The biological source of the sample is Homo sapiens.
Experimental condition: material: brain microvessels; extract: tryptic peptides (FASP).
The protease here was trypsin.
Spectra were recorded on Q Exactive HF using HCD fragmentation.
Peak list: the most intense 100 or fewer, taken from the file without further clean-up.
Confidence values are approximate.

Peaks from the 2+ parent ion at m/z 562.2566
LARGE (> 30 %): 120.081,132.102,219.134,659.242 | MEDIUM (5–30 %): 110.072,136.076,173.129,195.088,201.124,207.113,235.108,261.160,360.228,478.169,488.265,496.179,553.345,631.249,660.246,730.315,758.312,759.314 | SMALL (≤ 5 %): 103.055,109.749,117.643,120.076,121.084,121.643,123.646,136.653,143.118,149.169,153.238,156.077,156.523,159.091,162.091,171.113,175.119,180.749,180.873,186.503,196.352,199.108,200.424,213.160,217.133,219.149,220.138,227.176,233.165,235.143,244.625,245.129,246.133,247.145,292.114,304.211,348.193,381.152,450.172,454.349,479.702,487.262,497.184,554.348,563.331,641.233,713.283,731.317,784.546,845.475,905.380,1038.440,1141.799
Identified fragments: [(120.081, "Imm-F"), (219.134, "y(2)"), (659.242, "b(6)"), (132.102, "y(1)"), (758.312, "b(7)"), (496.179, "b(5)"), (730.315, "a(7)"), (110.072, "Imm-H"), (235.108, "internal FS"), (759.314, "b(7) M+1"), (136.076, "Imm-Y"), (207.113, "internal FS-CO"), (478.169, "b(5)-H2O"), (660.246, "b(6) M+1"), (201.124, "y(2)-H2O"), (631.249, "a(6)"), (195.088, "b(2)"), (247.145, "internal VF"), (121.084, "Imm-F M+1"), (219.149, "internal VF-CO"), (641.233, "b(6)-H2O"), (905.380, "b(8)"), (348.193, "y(3)-H2O"), (731.317, "a(7) M+1"), (220.138, "y(2) M+1"), (381.152, "b(4)"), (497.184, "b(5) M+1")]
Suggested sequence: HGGEDYVFSL - very high
Formula: C51H70N12O17 | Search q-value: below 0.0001 | Protein: Cytochrome c1, heme protein, mitochondrial (CYC1, P08574) | Protein positions: 205-214 | Taxon: Homo sapiens | Neutral mass: 1122.499 Da | Cleavage: one end was not made by the enzyme